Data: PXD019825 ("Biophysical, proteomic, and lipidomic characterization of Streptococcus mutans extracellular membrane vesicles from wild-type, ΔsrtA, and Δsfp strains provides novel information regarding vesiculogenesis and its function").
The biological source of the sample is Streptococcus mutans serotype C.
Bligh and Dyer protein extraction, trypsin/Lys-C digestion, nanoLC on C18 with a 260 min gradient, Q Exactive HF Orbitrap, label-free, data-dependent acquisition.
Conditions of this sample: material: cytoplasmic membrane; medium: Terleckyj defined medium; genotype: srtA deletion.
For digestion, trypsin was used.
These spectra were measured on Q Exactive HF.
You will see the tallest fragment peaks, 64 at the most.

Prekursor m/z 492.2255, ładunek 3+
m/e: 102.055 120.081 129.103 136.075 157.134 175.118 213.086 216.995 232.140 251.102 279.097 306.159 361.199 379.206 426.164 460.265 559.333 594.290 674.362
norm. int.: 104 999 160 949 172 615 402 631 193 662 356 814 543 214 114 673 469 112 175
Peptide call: DYFPDYDVVWR (99%)
Chemical formula: C71H91N15O20; Calculated monoisotopic mass: 1473.6565 Da; Error: -1.2 ppm; Bonds covered: 7 of 10; Order taken from the database: D1-Y2, P4-Y6
Labelled peaks:
* 175.118 = y1
* 361.199 = y2
* 460.265 = y3
* 559.333 = y4
* 674.362 = y5
* 279.097 = b2
* 426.164 = b3
* 251.102 = a2
* 213.086 = internal PD
* 120.081 = Imm-F
* 136.075 = Imm-Y